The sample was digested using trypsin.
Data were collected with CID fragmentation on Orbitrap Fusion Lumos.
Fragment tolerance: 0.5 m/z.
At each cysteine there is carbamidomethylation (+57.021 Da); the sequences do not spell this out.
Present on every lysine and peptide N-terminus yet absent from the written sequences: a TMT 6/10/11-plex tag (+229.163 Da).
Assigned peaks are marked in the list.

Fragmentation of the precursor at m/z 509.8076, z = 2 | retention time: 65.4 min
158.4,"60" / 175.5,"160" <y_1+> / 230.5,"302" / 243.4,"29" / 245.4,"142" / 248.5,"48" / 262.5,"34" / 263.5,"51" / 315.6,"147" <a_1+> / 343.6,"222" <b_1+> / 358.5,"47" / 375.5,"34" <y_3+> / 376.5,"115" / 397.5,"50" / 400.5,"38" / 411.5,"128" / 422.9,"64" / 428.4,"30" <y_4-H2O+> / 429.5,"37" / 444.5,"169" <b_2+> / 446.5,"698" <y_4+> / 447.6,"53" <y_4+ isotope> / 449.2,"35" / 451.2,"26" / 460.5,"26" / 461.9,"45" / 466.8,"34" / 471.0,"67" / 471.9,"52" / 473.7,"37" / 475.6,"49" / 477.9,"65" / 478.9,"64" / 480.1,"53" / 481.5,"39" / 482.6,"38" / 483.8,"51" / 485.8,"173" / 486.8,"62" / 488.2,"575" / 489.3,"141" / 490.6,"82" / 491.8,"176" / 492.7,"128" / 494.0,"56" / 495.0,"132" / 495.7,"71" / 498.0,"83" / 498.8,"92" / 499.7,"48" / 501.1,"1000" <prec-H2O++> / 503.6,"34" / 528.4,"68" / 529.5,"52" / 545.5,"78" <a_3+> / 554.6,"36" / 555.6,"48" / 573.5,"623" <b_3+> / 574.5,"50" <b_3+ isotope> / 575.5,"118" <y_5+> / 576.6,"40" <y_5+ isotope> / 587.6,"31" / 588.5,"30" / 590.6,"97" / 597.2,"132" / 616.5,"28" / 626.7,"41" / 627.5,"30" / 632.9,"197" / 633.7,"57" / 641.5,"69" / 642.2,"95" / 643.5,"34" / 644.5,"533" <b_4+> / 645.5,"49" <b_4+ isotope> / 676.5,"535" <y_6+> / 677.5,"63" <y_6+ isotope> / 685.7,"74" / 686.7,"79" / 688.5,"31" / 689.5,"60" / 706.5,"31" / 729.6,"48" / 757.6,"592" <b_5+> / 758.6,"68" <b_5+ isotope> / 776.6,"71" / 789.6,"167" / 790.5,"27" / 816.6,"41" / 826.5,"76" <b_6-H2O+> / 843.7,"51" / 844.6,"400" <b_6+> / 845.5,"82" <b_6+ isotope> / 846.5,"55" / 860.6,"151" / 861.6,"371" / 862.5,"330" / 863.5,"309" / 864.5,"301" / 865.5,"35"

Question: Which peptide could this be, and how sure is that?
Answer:
1) ITEALSR (confident, 99%)

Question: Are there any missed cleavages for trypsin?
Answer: Count: 0.

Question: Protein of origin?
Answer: D-2-hydroxyglutarate dehydrogenase, mitochondrial (D2HGDH, Q8N465), residues 389 to 395.

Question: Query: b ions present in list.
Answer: b1, b2, b3, b4, b5 and b6.

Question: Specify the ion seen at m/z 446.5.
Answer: You are looking at y_4+ at m/z 446.5, which corresponds to the last 4 residues (ALSR), charge 1+.